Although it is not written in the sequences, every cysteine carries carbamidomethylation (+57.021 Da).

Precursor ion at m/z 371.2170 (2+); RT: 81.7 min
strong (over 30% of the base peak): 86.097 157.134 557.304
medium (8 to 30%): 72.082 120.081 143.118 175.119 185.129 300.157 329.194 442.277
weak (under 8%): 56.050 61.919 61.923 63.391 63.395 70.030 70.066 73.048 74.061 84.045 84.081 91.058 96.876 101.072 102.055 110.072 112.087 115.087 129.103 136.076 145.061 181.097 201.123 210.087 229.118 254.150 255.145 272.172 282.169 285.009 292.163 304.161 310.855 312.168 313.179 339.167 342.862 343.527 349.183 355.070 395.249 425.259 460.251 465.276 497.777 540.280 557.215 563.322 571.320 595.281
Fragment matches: {"157.134": "a2", "557.304": "y5", "86.097": "Imm-L/I", "442.277": "y4", "185.129": "b2", "329.194": "y3", "175.119": "y1", "300.157": "b3", "70.066": "Imm-P", "312.168": "y3-NH3", "229.118": "internal ID", "272.172": "y2", "201.123": "internal ID-CO", "540.280": "y5-NH3", "255.145": "y2-NH3", "112.087": "Imm-R-NH3"}
Peptide matches:
#1 AIDLGPR 98%
Modifications: none
Monoisotopic mass: 740.4181 Da
Error: +1.8 ppm
Intensity explained: 69%
Backbone bonds with an ion: 5 of 6
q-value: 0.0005
Neutral mass: 740.419 Da

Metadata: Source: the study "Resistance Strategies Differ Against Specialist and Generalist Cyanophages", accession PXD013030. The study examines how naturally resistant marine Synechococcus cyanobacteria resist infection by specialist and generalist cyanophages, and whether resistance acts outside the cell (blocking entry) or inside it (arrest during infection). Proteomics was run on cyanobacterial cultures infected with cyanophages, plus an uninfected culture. Sample conditions: organism: Synechococcus; treatment: cyanophage infection. The protease used was trypsin. The measurements used Q Exactive as the mass spectrometer and HCD for fragmentation.